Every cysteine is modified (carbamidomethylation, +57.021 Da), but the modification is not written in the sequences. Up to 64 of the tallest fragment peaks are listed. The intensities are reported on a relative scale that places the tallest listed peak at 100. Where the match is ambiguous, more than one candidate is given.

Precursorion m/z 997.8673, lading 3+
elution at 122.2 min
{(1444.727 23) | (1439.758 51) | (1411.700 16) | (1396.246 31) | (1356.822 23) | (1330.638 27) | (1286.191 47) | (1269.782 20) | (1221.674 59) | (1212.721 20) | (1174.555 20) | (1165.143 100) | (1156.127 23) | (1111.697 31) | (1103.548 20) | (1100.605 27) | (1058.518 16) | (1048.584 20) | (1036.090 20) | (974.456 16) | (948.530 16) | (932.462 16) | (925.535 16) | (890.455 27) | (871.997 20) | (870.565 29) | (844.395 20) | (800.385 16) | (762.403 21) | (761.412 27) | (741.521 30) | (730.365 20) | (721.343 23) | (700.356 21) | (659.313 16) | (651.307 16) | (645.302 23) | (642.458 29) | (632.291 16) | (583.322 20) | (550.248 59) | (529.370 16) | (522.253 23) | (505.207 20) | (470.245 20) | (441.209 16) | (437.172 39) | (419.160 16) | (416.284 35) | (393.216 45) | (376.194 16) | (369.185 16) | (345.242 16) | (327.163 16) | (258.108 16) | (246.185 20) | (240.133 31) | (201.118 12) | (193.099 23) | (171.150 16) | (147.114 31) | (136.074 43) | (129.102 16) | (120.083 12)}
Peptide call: ISGYEIEESIQRETSGTLQEVLLAVVK
Match confidence: 75%
Other contenders: LSGYEIEESIQRETSGTLQEVLLAVVK (confidence 25%)
Peak labels for the leading candidate:
1165.143 y21 2+
550.248 b5
1221.674 y22 2+
1439.758 y26 2+
1286.191 y23 2+
136.074 immonium Y
416.284 y4
1396.246 y25 2+
147.114 y1
240.133 b3-H2O
1111.697 y10
741.521 y7
642.458 y6
870.565 y8
1100.605 y20 2+
1356.822 y13
522.253 a5
1156.127 y21-H2O 2+
1036.090 y19 2+
246.185 y2
871.997 y16 2+
1269.782 y12
529.370 y5
129.102 y1-H2O
258.108 QE internal

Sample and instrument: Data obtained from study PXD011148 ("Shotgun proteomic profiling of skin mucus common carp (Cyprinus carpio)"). Sample organism: Cyprinus carpio. The study examines how common carp skin mucus proteins change after exposure to the ciliate parasite Ichthyophthirius multifiliis. Fish were exposed by cohabitation with naturally infected gourami, and their skin mucus was sampled at 1 and 9 days post-exposure, alongside non-exposed controls (3 fish per group). Mucus solubilized in urea/thiourea/CHAPS lysis buffer, sonicated; 1D SDS-PAGE, silver staining, in-gel trypsin digestion; nano-LC on a 25 cm PepMap C18 column, TripleTOF 5600+ with IDA library runs and SWATH quantification. Experimental condition: material: skin mucus; treatment: Ichthyophthirius multifiliis exposure by cohabitation; time: 1 day post-exposure; group: exposed 1 day. Digested with trypsin. Run on TripleTOF 5600.